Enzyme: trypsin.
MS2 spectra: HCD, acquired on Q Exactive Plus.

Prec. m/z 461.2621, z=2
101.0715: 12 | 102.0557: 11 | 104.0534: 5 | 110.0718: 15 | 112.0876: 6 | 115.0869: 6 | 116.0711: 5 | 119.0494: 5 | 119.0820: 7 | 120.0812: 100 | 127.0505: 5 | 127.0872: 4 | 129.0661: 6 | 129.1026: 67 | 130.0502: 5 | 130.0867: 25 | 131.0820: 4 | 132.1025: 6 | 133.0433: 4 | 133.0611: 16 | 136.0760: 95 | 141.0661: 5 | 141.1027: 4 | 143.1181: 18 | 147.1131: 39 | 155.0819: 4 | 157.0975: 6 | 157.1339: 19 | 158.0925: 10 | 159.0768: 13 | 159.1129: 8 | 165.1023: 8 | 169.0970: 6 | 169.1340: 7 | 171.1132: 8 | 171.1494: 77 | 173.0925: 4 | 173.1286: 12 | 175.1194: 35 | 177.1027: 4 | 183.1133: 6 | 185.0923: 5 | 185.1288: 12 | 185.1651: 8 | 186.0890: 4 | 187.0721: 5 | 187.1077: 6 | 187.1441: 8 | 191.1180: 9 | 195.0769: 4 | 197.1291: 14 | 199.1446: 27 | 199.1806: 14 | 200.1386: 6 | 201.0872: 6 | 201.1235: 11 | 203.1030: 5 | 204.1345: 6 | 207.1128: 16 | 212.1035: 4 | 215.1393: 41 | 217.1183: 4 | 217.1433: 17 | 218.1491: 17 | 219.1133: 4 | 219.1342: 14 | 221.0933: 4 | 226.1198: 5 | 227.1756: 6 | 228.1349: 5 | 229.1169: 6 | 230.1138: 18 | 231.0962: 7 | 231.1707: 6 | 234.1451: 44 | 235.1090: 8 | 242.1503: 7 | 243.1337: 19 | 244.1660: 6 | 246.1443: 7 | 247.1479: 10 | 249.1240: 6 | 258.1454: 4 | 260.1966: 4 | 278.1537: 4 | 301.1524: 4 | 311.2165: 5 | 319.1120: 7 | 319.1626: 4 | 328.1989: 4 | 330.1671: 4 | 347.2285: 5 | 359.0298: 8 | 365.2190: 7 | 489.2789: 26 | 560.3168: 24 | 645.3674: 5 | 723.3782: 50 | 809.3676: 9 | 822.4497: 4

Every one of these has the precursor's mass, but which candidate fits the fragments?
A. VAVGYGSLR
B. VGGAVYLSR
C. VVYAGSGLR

C. Counting the matched b and y ions gives 3 for A, 3 for B and 6 for C.

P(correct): 99%
Assignments:
  136.0760 imm Y
  171.1494 a2
  723.3782 y7
  175.1194 y1
  199.1446 b2
  489.2789 y5
  560.3168 y6
  158.0925 y1-NH3
  112.0876 imm R-NH3
  822.4497 y8
  328.1989 y3-NH3
  258.1454 internal SGL